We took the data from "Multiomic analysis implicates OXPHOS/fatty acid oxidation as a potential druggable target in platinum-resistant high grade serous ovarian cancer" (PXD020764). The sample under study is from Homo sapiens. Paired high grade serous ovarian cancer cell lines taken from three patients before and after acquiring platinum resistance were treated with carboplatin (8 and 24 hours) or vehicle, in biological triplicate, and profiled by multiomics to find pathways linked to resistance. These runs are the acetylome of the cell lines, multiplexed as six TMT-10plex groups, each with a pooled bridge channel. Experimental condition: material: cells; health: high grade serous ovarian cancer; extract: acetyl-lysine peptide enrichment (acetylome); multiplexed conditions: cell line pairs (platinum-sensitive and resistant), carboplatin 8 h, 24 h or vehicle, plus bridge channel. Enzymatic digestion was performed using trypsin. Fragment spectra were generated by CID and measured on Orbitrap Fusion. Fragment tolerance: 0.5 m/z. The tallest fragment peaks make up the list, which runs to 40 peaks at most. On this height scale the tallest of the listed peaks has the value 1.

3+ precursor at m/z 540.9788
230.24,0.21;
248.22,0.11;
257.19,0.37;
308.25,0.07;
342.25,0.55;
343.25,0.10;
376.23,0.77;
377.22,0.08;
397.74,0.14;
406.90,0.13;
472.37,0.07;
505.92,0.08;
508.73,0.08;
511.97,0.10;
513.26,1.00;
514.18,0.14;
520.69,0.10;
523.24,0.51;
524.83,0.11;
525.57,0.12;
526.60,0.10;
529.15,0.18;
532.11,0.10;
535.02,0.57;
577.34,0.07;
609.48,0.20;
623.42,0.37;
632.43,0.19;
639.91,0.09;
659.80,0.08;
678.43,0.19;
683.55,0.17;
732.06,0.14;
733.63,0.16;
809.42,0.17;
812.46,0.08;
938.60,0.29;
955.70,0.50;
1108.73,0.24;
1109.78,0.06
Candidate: (tmt)-LYATMEK(ac)HK(tmt)
Chance of being right: 99%
PTMs: a TMT 6/10/11-plex tag on the N-terminus, acetylation on K7 and a TMT 6/10/11-plex tag on K9; Elemental formula: C68[13C]8H123N15[15N]2O19S; Error: +2.1 ppm; Explained intensity: 69%; Stretches of unproven order: Y2-A3
Ion assignments:
m/z 376.23: y1 +K(tmt)
m/z 513.26: y2 +H
m/z 257.19: y2^2
m/z 683.55: y3 +K(ac)
m/z 342.25: y3^2
m/z 812.46: y4 +E
m/z 406.90: y4^2
m/z 472.37: y5^2 +M
m/z 523.24: y6^2 +T
m/z 639.91: y8^2 +YA
m/z 577.34: b3 +(tmt)-LYA
m/z 678.43: b4 +T
m/z 809.42: b5 +M
m/z 938.60: b6 +E
m/z 1108.73: b7 +K(ac)
m/z 623.42: b8^2 +H
m/z 397.74: y4-18^2
m/z 535.02: precursor-18^3
m/z 377.22: y1 isotope
m/z 514.18: y2 isotope
m/z 1109.78: b7 isotope